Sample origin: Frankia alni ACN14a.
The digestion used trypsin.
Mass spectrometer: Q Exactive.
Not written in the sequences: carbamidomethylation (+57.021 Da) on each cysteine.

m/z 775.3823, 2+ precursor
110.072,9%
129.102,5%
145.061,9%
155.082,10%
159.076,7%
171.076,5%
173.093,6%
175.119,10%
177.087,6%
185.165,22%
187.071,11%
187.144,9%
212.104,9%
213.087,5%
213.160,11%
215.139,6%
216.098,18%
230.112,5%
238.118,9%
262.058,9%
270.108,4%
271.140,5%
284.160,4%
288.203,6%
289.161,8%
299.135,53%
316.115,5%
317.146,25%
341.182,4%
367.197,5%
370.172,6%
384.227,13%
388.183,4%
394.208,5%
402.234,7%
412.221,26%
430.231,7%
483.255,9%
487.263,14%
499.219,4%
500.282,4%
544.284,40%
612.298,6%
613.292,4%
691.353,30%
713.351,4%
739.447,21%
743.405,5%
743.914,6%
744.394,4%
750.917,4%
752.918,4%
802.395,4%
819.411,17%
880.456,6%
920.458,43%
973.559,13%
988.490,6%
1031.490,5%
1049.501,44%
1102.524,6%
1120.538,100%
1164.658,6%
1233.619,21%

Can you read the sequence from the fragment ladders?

Neutral precursor mass: 1548.750 Da, from m/z 775.3823 at charge 2+.

y series, read from the C-terminus, starting from water plus a proton (19.018):
y1 175.119: +156.101 = R
y? 289.161: +114.042 = perhaps N, or G + G
y? 487.263: +198.102 = a gap that may be P + T (this step gives no order)
y? 544.284: +57.021 = G
y? 691.353: +147.069 = F
y? 819.411: +128.058 = Q
y? 920.458: +101.047 = T
y? 1049.501: +129.043 = E
y? 1120.538: +71.037 = A
y? 1233.619: +113.081 = L/I
Remaining mass between the last y ion and MH+: 316.14 = a gap that may be C(+57.02) + R (this step gives no order)

With a proton (1.007) as the starting point, the b ladder from the N-terminus reads:
b2 145.061: +144.054 = a gap that may be G + S (this step gives no order)
b3 216.098: +71.037 = A
b4 317.146: +101.048 = T
b5 430.231: +113.085 = L/I

From these steps alone: {144.054}ATLAETQFG{198.102}{114.042}R. Any L could be I.

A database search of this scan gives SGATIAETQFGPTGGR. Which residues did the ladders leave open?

SG accounts for the 144.054 gap (calc. 144.053).
PT accounts for the 198.102 gap (calc. 198.100).
GG accounts for the 114.042 gap (calc. 114.043).
Total: 1548.753 Da calculated, 1548.750 Da from the precursor.

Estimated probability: 0.99
Peak assignments: 145.061 (b2), 155.082 (int(GP)), 159.076 (int(TG)), 173.093 (int(AT)), 175.119 (y1), 187.144 (int(TI-CO)), 212.104 (int(TQ-H2O)), 215.139 (int(TI)), 216.098 (b3), 230.112 (int(TQ)), 289.161 (y3), 299.135 (b4-H2O), 317.146 (b4), 402.234 (a5), 412.221 (b5-H2O), 430.231 (b5), 483.255 (b6-H2O), 487.263 (y5), 544.284 (y6), 612.298 (b7-H2O), 691.353 (y7), 713.351 (b8-H2O), 819.411 (y8), 920.458 (y9), 1031.490 (y10-H2O), 1049.501 (y10), 1102.524 (y11-H2O), 1120.538 (y11), 1233.619 (y12)